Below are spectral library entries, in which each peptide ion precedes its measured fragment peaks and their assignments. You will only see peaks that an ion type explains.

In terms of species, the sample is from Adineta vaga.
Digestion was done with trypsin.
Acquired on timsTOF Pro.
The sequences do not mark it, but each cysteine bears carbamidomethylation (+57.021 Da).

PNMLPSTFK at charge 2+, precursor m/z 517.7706
294.181	16	y2+
326.118	8	b3-NH3+
343.148	20	b3+
359.174	8	int NML
395.232	12	y3+
428.233	8	a4+
456.229	9	b4+
464.249	5	y4-H2O+
509.259	8	prec-NH3++
579.312	100	y5+
640.312	6	b6+
692.407	19	y6+
823.429	24	y7+
920.443	7	y8-NH3+
937.482	33	y8+
Confidence in the match: almost certain